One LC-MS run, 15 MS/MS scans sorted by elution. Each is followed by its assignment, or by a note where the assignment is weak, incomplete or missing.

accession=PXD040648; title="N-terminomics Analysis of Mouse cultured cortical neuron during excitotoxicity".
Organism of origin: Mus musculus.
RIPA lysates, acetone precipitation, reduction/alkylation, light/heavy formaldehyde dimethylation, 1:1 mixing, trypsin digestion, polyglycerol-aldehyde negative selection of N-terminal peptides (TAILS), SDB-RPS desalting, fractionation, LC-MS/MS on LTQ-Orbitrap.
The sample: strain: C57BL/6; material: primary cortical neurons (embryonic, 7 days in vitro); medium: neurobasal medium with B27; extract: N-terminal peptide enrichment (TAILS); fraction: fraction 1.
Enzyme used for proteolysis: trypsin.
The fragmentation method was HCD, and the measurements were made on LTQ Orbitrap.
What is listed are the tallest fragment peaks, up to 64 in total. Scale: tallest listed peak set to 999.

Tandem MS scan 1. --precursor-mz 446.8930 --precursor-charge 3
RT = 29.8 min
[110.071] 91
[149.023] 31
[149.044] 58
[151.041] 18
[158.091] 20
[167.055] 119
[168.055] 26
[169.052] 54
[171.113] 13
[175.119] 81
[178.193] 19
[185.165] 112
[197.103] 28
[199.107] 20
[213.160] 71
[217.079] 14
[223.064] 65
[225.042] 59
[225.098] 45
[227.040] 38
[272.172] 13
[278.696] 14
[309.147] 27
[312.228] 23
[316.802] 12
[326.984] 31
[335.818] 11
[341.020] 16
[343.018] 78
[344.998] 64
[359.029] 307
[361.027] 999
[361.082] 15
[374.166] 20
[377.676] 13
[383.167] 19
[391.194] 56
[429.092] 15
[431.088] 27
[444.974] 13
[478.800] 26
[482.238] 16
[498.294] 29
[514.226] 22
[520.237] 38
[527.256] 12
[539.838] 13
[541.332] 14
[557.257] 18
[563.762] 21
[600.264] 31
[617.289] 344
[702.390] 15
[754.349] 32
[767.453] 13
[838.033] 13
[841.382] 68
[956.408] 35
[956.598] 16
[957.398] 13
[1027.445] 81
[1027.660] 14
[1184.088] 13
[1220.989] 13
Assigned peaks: y1+ (175.119), y3+ (391.194), y4+ (520.237), y5+ (617.289), y5++ (309.147), y6+ (754.349), y6++ (377.676), y7+ (841.382), y8+ (956.408), y9+ (1027.445), y9++ (514.226), y10++ (563.762), b2+ (213.160), b3+ (312.228), b5+ (498.294), y1-NH3+ (158.091), y3-NH3+ (374.166), y5-NH3+ (600.264), a2+ (185.165), immonium H (110.071)
Assignment: (+28.03)-ALVADSHPESER
Conf.: 90%
Cleavages seen: 9 of 11
Species: Mus musculus

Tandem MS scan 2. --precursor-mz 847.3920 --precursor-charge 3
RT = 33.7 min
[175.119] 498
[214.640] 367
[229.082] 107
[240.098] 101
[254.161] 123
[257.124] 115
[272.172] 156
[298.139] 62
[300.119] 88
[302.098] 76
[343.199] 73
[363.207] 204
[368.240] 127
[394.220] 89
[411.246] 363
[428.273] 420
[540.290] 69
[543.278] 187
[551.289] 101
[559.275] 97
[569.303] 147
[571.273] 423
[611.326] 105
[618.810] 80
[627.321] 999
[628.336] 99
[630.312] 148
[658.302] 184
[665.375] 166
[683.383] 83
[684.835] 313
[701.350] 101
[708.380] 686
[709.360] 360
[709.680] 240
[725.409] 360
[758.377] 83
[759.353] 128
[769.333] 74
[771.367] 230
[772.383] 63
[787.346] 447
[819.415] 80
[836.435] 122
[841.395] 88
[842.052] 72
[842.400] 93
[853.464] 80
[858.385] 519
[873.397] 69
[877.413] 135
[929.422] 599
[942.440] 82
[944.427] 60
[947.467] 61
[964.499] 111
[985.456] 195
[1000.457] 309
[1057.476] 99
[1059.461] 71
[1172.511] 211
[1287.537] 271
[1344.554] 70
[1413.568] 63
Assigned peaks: -
Assignment: none found

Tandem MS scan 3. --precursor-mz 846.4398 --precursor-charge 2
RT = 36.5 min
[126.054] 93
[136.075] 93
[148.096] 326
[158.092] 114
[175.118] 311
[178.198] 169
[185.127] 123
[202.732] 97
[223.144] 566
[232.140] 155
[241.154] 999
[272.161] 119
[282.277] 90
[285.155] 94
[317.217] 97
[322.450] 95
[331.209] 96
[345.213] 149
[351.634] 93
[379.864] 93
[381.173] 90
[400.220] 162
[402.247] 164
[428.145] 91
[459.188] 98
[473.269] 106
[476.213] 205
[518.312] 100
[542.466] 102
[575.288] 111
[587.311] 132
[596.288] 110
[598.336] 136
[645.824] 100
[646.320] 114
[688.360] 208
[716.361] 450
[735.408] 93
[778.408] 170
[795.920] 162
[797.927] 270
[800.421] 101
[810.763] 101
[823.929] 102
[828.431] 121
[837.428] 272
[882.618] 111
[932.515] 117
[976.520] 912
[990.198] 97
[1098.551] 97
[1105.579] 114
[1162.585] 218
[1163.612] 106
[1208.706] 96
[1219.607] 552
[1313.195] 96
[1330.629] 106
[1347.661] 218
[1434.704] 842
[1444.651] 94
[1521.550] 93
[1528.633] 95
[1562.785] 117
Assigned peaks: y1+ (175.118), y2+ (232.140), y3+ (331.209), y4+ (402.247), y7+ (778.408), y9+ (976.520), y10+ (1105.579), y11+ (1162.585), y12+ (1219.607), y13+ (1347.661), y14+ (1434.704), y15++ (795.920), b3+ (345.213), b4+ (473.269), b6+ (587.311), b7+ (716.361), b11++ (596.288), b12++ (645.824), y1-NH3+ (158.092), y6-NH3+ (598.336), y13-NH3+ (1330.629), b2-NH3+ (241.154), a3+ (317.217), a7+ (688.360), precursor-H2O++ (837.428), internal-NVA (285.155), internal-PTYN (476.213), internal-PTYNVA (646.320), immonium Y (136.075)
Assignment: TK(+28.03)SQGGEPTYNVAVGR
Conf.: 90%
Cleavages seen: 13 of 15
Species: Mus musculus

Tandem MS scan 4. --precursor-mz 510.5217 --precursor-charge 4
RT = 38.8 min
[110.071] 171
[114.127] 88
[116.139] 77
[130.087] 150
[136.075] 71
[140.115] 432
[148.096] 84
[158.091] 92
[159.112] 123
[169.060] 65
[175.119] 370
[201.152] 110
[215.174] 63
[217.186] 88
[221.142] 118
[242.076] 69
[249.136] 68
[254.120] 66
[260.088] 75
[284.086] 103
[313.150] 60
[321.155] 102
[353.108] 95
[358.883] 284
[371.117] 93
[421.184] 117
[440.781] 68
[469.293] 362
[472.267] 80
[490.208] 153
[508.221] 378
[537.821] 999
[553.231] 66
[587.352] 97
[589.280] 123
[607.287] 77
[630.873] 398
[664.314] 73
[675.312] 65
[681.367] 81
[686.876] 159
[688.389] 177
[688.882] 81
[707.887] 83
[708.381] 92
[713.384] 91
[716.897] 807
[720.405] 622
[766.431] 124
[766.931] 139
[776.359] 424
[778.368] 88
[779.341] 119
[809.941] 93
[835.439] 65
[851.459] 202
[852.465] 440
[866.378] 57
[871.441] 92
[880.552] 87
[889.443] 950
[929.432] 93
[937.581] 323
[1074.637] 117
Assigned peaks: y1+ (175.119), y6+ (720.405), y7+ (880.552), y7++ (440.781), y8+ (937.581), y8++ (469.293), y9+ (1074.637), y9++ (537.821), y9+++ (358.883), y10++ (587.352), y11++ (630.873), y12++ (688.389), y13++ (716.897), y14++ (766.431), y15++ (809.941), b2+ (249.136), b4+ (421.184), b5+ (508.221), b6+ (607.287), b7+ (664.314), b8+ (779.341), b9+ (866.378), b17++ (851.459), y1-NH3+ (158.091), y2-NH3+ (321.155), y13-H2O++ (707.887), y13-NH3++ (708.381), b5-H2O+ (490.208), b6-H2O+ (589.280), a2+ (221.142), internal-GDS-H2O (242.076), internal-GDS (260.088), immonium H (110.071), immonium Y (136.075), y14++ isotope (766.931)
Assignment: (+32.06)-SEGDSVGDSVHGK(+32.06)PSVVYR
Conf.: 90%
Cleavages seen: 13 of 18
Species: Mus musculus

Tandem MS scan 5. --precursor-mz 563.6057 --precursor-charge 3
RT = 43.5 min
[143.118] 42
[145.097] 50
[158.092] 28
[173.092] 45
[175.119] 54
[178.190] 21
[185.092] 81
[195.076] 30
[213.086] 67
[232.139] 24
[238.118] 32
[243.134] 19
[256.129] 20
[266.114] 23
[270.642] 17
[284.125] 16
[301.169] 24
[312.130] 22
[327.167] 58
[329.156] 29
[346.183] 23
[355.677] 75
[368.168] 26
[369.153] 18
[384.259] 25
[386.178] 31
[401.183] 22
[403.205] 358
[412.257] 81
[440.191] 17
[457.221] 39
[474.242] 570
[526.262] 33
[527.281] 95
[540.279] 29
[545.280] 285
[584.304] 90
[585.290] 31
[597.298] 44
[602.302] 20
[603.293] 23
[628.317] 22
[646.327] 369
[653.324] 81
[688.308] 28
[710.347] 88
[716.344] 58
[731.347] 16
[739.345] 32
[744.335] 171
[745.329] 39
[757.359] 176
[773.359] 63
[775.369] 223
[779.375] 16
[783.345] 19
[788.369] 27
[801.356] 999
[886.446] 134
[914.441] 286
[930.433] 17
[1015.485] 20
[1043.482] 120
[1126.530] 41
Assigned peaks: y1+ (175.119), y2+ (232.139), y3+ (346.183), y4+ (403.205), y5+ (474.242), y6+ (545.280), y7+ (646.327), y8+ (775.369), b4+ (412.257), b5+ (527.281), b6+ (584.304), b7+ (744.335), b8+ (801.356), b8++ (401.183), b9+ (914.441), b10+ (1043.482), y1-NH3+ (158.092), y3-NH3+ (329.156), y4-NH3+ (386.178), y7-H2O+ (628.317), y8-H2O+ (757.359), b8-H2O+ (783.345), b11-H2O+ (1126.530), a4+ (384.259), a7+ (716.344), a8+ (773.359), a9+ (886.446), a10+ (1015.485), internal-TA-CO (145.097), internal-TA (173.092), internal-LE (243.134)
Assignment: AAAK(+70.04)DGC(+57.02)GLETAAGNGR
Conf.: 45%
Runners-up: other, probability 55%

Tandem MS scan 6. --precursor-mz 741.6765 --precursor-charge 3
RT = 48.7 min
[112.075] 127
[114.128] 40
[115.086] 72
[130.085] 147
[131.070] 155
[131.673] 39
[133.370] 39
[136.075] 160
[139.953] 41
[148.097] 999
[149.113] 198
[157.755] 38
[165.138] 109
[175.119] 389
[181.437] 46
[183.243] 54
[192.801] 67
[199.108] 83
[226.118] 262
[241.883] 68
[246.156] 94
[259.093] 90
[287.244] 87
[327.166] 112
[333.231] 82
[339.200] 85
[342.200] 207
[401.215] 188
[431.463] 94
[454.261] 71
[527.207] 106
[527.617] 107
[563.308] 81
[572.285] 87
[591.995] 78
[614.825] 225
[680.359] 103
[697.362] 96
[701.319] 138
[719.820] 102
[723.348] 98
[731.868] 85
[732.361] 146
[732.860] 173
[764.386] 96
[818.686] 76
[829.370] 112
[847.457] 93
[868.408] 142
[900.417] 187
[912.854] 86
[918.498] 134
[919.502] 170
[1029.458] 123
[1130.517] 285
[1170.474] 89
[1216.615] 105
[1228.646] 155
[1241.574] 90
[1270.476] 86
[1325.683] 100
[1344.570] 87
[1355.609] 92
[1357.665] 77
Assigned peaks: y1+ (175.119), y3+ (401.215), y5+ (572.285), y6+ (701.319), y7+ (829.370), y8+ (900.417), y9+ (1029.458), y10+ (1130.517), y12+ (1355.609), b3+ (342.200), b8+ (868.408), internal-PQT (327.166), internal-PEEGN (527.207)
Assignment: (+28.03)-ALEPEEGNPQTEAQENGPER
Conf.: 90%
Cleavages seen: 10 of 19
Species: Mus musculus

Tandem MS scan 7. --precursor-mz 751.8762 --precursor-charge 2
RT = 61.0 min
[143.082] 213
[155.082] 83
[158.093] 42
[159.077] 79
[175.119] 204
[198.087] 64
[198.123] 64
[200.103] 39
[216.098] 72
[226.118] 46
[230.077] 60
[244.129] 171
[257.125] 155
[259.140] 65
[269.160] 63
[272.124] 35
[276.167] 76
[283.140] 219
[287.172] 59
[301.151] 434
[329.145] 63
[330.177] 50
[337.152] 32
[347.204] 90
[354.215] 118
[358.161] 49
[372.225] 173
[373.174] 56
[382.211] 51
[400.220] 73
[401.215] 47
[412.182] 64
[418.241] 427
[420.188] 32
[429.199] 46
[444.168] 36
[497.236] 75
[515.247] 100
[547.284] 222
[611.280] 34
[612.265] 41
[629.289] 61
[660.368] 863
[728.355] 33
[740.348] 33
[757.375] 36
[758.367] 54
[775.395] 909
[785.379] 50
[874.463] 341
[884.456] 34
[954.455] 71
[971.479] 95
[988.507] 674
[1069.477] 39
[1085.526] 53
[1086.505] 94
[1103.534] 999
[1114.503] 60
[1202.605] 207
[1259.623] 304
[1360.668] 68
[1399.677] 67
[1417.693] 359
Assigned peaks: -
Assignment: none found

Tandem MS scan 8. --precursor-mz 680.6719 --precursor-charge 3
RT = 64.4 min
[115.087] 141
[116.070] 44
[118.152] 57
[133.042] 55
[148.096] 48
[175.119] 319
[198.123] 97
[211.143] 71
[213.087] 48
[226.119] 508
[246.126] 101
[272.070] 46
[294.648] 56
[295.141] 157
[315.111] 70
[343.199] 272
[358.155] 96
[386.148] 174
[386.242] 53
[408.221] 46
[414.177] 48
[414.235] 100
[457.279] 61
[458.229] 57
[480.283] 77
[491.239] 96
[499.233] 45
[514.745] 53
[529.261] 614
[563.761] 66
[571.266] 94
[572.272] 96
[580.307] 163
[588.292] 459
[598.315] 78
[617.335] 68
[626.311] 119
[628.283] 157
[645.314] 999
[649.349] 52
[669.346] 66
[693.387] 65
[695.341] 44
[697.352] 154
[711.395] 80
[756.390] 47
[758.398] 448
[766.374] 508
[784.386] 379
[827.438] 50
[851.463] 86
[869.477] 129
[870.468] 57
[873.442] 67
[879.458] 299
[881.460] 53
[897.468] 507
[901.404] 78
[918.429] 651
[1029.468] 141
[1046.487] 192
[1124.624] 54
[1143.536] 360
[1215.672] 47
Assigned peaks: y1+ (175.119), y4+ (491.239), y4++ (246.126), y5+ (588.292), y5++ (294.648), y6+ (645.314), y7+ (758.398), y8+ (918.429), y9+ (1046.487), y10+ (1143.536), y10++ (572.272), b4+ (414.235), b5+ (529.261), b6+ (626.311), b7+ (697.352), b8+ (784.386), b9+ (897.468), y5-NH3+ (571.266), y6-NH3+ (628.283), y8-NH3+ (901.404), y9-NH3+ (1029.468), y10-NH3++ (563.761), b8-H2O+ (766.374), b9-H2O+ (879.458), a4+ (386.242), a6+ (598.315), a8+ (756.390), a9+ (869.477), internal-PQ-CO (198.123), internal-LP (211.143), internal-DP (213.087), internal-PQ (226.119), internal-PGC(+57.02) (315.111), internal-DAK(+28.03) (343.199), internal-PQC(+57.02) (386.148), internal-PGC(+57.02)V (414.177), internal-LPQC(+57.02) (499.233), immonium C(cam) (133.042)
Assignment: ADAK(+28.03)DPASLPQC(+57.02)LGPGC(+57.02)VR
Conf.: 85%
Runners-up: other, probability 15%
Cleavages seen: 13 of 18
Species: Mus musculus

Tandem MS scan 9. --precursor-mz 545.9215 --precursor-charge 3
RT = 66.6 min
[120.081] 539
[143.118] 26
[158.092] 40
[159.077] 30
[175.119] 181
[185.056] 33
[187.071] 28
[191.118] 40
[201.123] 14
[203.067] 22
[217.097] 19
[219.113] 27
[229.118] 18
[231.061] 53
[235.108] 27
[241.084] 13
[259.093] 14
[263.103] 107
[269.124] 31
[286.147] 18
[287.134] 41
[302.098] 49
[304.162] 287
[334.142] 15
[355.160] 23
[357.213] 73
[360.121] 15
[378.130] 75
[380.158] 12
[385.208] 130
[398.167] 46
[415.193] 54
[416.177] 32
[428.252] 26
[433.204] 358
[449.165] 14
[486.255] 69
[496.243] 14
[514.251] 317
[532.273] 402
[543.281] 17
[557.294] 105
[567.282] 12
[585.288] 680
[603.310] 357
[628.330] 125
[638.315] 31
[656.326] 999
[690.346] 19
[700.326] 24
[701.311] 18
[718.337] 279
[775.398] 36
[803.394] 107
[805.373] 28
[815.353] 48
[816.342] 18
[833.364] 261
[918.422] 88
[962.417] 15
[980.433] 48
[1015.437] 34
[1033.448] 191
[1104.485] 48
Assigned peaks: y1+ (175.119), y2+ (304.162), y3+ (433.204), y4+ (532.273), y5+ (603.310), y6+ (718.337), y7+ (833.364), y8+ (980.433), b2+ (187.071), b3+ (385.208), b4+ (514.251), b5+ (585.288), b6+ (656.326), b7+ (803.394), b8+ (918.422), b9+ (1033.448), b10+ (1104.485), y1-NH3+ (158.092), y2-NH3+ (287.134), y3-H2O+ (415.193), y3-NH3+ (416.177), y6-H2O+ (700.326), y6-NH3+ (701.311), y7-H2O+ (815.353), y7-NH3+ (816.342), y8-H2O+ (962.417), b4-H2O+ (496.243), b5-H2O+ (567.282), b6-H2O+ (638.315), b9-H2O+ (1015.437), a2+ (159.077), a3+ (357.213), a4+ (486.255), a5+ (557.294), a6+ (628.330), a7+ (775.398), internal-AF-CO (191.118), internal-VE-CO (201.123), internal-DD-CO (203.067), internal-AF (219.113), internal-VE (229.118), internal-DD (231.061), internal-FD-CO (235.108), internal-EE-H2O (241.084), internal-EE (259.093), internal-FD (263.103), internal-DDA (302.098), internal-AFD (334.142), internal-FDD (378.130), internal-AFDD (449.165), immonium F (120.081)
Assignment: ADK(+70.04)EAAFDDAVEER
Conf.: 85%
Runners-up: other, probability 15%
Cleavages seen: 12 of 13
Species: Mus musculus

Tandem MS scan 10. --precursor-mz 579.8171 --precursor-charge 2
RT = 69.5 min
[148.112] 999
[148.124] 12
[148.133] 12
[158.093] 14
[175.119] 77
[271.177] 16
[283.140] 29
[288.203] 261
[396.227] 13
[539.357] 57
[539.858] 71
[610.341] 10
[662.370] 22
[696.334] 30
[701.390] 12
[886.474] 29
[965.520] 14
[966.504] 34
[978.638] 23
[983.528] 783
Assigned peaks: y1+ (175.119), y2+ (288.203), y6+ (701.390), y8+ (886.474), y9+ (983.528), y1-NH3+ (158.093), y2-NH3+ (271.177), y9-H2O+ (965.520), b9-H2O+ (966.504), a1+ (148.112), internal-PGQ (283.140), internal-PGQL (396.227)
Assignment: (+28.03)-FPGQLNADLR
Conf.: 90%
Cleavages seen: 5 of 9

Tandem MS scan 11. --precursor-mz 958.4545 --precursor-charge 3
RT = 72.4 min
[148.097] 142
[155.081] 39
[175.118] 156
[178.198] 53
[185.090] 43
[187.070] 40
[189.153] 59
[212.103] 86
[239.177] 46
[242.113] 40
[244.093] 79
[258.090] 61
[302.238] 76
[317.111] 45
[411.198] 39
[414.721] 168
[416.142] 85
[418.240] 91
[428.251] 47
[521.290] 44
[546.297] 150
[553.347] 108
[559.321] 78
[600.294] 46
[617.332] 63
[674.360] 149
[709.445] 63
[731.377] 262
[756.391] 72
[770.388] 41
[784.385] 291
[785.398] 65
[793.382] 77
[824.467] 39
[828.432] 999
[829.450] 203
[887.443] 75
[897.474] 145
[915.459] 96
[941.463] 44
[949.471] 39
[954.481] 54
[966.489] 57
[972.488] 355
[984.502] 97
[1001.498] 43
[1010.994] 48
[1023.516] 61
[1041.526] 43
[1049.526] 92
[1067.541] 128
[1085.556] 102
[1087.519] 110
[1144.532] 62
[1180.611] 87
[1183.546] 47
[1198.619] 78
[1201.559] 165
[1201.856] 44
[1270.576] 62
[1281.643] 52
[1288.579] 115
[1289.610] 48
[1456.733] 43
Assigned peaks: y1+ (175.118), y4+ (418.240), y6+ (546.297), y7+ (617.332), y8+ (674.360), y9+ (731.377), y10+ (828.432), y10++ (414.721), y11+ (915.459), y12+ (972.488), y13+ (1087.519), y14+ (1144.532), y15+ (1201.559), y16+ (1288.579), b8+ (784.385), b9+ (897.474), b10+ (984.502), b11+ (1085.556), b12+ (1198.619), b16+ (1456.733), b17++ (793.382), y12-H2O+ (954.481), y15-H2O+ (1183.546), y16-H2O+ (1270.576), b10-H2O+ (966.489), b11-H2O+ (1067.541), b12-H2O+ (1180.611), a8+ (756.391), internal-PG (155.081), internal-SP (185.090), internal-GE (187.070), internal-PGG (212.103), internal-GSP (242.113), internal-AGD (244.093), internal-SGGD (317.111), internal-PGGAGA (411.198)
Assignment: AAGDGDVK(+70.04)LSTLGSGGESGGDGSPGGAGATAAR
Conf.: 80%
Runners-up: other, probability 20%

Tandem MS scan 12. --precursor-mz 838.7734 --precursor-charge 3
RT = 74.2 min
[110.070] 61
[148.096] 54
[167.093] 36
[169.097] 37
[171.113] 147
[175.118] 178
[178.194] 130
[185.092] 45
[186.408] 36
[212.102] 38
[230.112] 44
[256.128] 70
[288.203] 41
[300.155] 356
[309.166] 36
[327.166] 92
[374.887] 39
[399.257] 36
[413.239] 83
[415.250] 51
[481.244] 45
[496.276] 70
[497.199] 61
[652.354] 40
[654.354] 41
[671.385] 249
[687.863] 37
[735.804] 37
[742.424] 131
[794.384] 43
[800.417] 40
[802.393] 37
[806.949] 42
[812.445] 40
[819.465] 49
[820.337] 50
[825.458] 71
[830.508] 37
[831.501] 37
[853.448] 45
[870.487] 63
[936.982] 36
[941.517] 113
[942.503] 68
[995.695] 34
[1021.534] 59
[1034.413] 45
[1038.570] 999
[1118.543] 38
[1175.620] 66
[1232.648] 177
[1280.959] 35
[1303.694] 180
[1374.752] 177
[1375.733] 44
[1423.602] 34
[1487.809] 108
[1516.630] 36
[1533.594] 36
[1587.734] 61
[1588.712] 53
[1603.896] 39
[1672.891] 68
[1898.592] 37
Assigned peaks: y1+ (175.118), y6+ (671.385), y7+ (742.424), y8+ (870.487), y9+ (941.517), y10+ (1038.570), y11+ (1175.620), y12+ (1232.648), y13+ (1303.694), y13++ (652.354), y14++ (687.863), y15+ (1487.809), y17+ (1672.891), y19++ (936.982), b3+ (300.155), b4+ (413.239), y6-NH3+ (654.354), y8-NH3+ (853.448), y10-NH3+ (1021.534), b5-H2O+ (496.276), internal-PA (169.097), internal-TQ-H2O (212.102), internal-TQ (230.112), immonium H (110.070)
Assignment: VGE(+14.02)LTQEANALAAGHPAQAPAINTR
Conf.: 50%
Runners-up: other, probability 50%

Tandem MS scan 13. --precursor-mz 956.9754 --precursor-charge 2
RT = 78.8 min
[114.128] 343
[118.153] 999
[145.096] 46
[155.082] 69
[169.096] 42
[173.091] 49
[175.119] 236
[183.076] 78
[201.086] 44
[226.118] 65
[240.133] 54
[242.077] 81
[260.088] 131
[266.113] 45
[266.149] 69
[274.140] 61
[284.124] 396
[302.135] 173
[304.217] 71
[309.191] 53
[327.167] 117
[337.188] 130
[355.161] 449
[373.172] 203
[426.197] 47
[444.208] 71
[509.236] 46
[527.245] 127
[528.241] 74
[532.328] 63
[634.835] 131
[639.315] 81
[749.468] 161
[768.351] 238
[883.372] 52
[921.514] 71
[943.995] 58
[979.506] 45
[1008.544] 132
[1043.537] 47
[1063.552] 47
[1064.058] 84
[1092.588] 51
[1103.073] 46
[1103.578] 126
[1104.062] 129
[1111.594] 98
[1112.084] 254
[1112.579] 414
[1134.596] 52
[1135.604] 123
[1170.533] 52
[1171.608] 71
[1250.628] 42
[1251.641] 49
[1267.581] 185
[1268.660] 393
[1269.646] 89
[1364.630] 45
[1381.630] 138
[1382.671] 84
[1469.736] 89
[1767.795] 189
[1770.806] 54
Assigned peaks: y1+ (175.119), y6+ (749.468), y8+ (921.514), y9+ (1008.544), y10+ (1171.608), y11+ (1268.660), y11++ (634.835), y13+ (1469.736), b3+ (260.088), b4+ (373.172), b5+ (444.208), y11-NH3+ (1251.641), b3-H2O+ (242.077), b4-H2O+ (355.161), b5-H2O+ (426.197)
Assignment: DGSLASNPYSGDLTK(+28.03)FGR
Conf.: 85%
Runners-up: other, probability 15%
Cleavages seen: 9 of 17

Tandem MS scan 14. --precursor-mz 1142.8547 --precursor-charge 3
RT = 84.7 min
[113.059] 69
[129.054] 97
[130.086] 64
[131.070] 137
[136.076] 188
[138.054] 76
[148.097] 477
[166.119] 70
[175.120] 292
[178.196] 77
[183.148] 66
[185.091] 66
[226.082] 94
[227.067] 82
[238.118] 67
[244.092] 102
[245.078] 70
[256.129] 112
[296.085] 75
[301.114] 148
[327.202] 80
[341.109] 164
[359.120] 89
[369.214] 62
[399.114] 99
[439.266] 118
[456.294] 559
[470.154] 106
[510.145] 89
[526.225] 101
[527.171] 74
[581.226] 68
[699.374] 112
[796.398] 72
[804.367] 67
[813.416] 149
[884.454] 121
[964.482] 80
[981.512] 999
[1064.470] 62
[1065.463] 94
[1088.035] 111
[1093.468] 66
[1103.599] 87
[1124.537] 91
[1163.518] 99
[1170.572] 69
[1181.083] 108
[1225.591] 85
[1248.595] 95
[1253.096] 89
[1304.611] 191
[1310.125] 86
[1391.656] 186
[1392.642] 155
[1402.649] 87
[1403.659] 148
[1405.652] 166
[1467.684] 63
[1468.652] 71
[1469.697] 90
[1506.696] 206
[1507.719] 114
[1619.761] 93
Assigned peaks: y1+ (175.120), y4+ (456.294), y6+ (699.374), y7+ (813.416), y8+ (884.454), y9+ (981.512), y11+ (1304.611), y12+ (1405.652), y13+ (1506.696), y14+ (1619.761), y20++ (1088.035), y21++ (1181.083), y23++ (1253.096), y24++ (1310.125), y25++ (1391.656), y27++ (1469.697), b2+ (245.078), b3+ (359.120), y4-NH3+ (439.266), y7-NH3+ (796.398), y9-NH3+ (964.482), y10-NH3+ (1124.537), b2-H2O+ (227.067), b3-H2O+ (341.109), b4-H2O+ (470.154), b5-H2O+ (527.171), internal-NE-H2O (226.082), internal-NE (244.092), internal-NEG (301.114), internal-PANNE (526.225), immonium Y (136.076)
Assignment: EDNEGVYNGSWGGRGEVITTYC(+57.02)PANNEPIAR selected as M+1
Conf.: 99%
Cleavages seen: 18 of 30
Species: Mus musculus

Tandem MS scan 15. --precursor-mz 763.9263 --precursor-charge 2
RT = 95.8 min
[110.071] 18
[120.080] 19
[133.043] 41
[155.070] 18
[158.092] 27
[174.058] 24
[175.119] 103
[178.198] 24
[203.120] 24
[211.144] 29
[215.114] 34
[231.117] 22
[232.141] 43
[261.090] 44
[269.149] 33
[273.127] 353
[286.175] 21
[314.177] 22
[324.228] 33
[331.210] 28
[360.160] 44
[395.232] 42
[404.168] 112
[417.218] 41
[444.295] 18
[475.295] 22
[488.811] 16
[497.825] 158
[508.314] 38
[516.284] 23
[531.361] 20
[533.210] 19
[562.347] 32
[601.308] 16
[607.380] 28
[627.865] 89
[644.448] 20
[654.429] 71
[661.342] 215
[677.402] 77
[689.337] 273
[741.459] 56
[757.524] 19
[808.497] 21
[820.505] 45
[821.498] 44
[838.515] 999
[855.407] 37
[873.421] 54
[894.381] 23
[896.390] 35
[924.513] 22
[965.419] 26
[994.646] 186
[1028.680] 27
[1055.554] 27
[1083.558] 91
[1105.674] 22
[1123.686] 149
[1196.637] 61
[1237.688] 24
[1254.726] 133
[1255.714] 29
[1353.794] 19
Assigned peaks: y1+ (175.119), y2+ (232.141), y3+ (331.210), y4+ (444.295), y6+ (654.429), y7+ (741.459), y8+ (838.515), b2+ (231.117), b5+ (689.337), b7+ (873.421), b9+ (1083.558), b10+ (1196.637), y1-NH3+ (158.092), y2-NH3+ (215.114), y8-H2O+ (820.505), b7-H2O+ (855.407), a2+ (203.120), a5+ (661.342), internal-PL (211.144), internal-ME (261.090), internal-PLL (324.228), internal-VME (360.160), internal-PSPL (395.232), internal-PSPLL (508.314), internal-PSPLLV (607.380)
Assignment: MVMEK(+70.04)PSPLLVGR
Conf.: 45%
Runners-up: other, probability 55%